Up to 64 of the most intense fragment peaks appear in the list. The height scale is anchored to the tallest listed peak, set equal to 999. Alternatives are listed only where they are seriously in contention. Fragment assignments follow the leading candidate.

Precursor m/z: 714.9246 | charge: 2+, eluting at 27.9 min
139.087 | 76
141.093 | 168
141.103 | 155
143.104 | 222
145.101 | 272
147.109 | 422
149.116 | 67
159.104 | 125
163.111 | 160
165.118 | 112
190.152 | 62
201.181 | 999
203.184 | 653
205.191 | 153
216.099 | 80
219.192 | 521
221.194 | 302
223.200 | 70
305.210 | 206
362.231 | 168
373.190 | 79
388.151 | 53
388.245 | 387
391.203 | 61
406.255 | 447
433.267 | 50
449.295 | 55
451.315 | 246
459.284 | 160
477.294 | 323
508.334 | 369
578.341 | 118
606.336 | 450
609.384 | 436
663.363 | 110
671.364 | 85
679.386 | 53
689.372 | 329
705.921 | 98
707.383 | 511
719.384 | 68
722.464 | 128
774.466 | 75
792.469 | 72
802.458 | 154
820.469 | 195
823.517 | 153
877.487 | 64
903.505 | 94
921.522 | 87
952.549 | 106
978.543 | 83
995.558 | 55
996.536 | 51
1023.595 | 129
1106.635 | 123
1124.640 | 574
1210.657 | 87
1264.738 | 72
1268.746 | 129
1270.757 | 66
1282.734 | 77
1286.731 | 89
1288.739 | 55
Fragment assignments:
- y1 +K(+304.21), 451.315
- y2 +G, 508.334
- y3 +T, 609.384
- y4 +I, 722.464
- y5 +T, 823.517
- y6 +E, 952.549
- y7 +A, 1023.595
- b1 +(+304.21)-T, 406.255
- b2 +A, 477.294
- b3 +E, 606.336
- b4 +T, 707.383
- b5 +I, 820.469
- b6 +T, 921.522
- b7 +G, 978.543
- b2-18, 459.284
- b4-18, 689.372
- b5-18, 802.458
- b6-18, 903.505
- a2, 449.295
- a3, 578.341
- a4, 679.386
- a5, 792.469
- precursor-18^2, 705.921
- whole tag, 305.210
Proposed peptide: (+304.21)-TAETITGK(+304.21) [confident]
Modifications: an iTRAQ 8-plex tag on the N-terminus and an iTRAQ 8-plex tag on K8
Elemental formula: C48[13C]14H109N15[15N]2O20
Monoisotopic mass: 1427.8445 Da
Precursor mass error: -6.9 ppm
Measured neutral mass: 1427.835 Da

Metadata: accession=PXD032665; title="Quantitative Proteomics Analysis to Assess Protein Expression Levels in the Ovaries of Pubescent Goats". Taxonomy: Capra hircus. Sample conditions: strain: Anhui white goat; material: ovary; itraq mix: prepubertal and pubertal ovaries. Enzyme: trypsin. MS instrument: Q Exactive HF.